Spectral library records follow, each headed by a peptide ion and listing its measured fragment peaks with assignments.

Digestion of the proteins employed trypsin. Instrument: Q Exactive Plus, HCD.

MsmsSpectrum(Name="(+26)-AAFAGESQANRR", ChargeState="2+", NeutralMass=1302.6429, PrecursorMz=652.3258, data={169.097: (100.0, "b2+"), 141.102: (62.5, "a2+"), 316.166: (32.4, "b3+"), 120.081: (28.4, "imm(F)"), 175.119: (27.1, "y1+"), 900.427: (20.5, "y8-NH3+"), 971.468: (17.7, "y9-NH3+"), 112.087: (13.0, "imm(R-NH3)"), 110.071: 10.8, 1118.536: (9.9, "y10-NH3+"), 387.205: (9.2, "b4+"), 714.359: (7.9, "y6-NH3+"), 603.802: (7.8, "y11++"), 1147.539: 7.3, 366.198: (7.1, "y6++"), 1014.522: 5.8, 129.102: 5.7, 219.113: (5.3, "AF internal"), 444.224: (5.2, "b5+"), 568.785: (5.2, "y10++ isotope"), 113.107: 5.0, 217.134: 5.0, 644.320: (4.9, "prec-NH3++ isotope"), 494.752: (4.8, "y9++"), 643.823: (4.3, "prec-NH3++"), 245.128: 4.3, 843.401: (4.1, "y7-NH3+"), 731.387: (4.1, "y6+"), 499.273: (4.0, "y4-NH3+"), 568.284: (3.7, "y10++"), 191.118: (3.7, "AF-CO internal"), 1135.574: 2.7, 92.858: 2.6, 743.339: 2.3, 643.324: (2.3, "prec-H2O++"), 917.450: (2.3, "y8+"), 147.113: 2.3, 988.490: (2.2, "y9+"), 292.139: 2.2, 631.318: 2.2})
Reliability: very likely, 90%

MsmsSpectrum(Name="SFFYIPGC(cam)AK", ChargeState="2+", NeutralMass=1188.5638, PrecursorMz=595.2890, data={120.081: (100.0, "imm(F)"), 207.112: (76.9, "a2+"), 532.253: (58.3, "y5+"), 235.107: (33.0, "b2+"), 86.097: (29.6, "imm(L/I)"), 315.111: (19.9, "PGC(cam) internal"), 136.075: (19.6, "imm(Y)"), 283.143: (17.7, "FY-CO internal"), 84.081: (10.4, "imm(K-NH3)"), 382.175: (10.2, "b3+"), 386.147: (9.5, "PGC(cam)A internal"), 311.139: (9.1, "FY internal"), 295.140: 9.0, 129.102: (8.6, "y1-H2O+"), 645.339: (8.2, "y6+"), 87.055: 7.7, 110.071: 7.7, 162.091: 6.7, 147.113: (6.0, "y1+"), 378.179: (5.8, "y3+"), 287.115: 5.6, 435.200: (4.8, "y4+"), 155.081: (4.7, "PG internal"), 808.395: (4.6, "y7+"), 91.057: 4.5, 355.069: 4.4, 357.068: 4.4, 130.086: (4.4, "y1-NH3+"), 337.153: 4.1, 514.242: 4.0, 267.149: 4.0, 133.043: (3.9, "imm(C(cam))"), 404.160: 3.8, 175.118: 3.7, 92.862: 3.6, 285.008: 3.5, 144.080: 3.5, 218.149: (3.5, "y2+"), 159.091: 3.4, 84.045: 3.2})
Reliability: near certain, 99%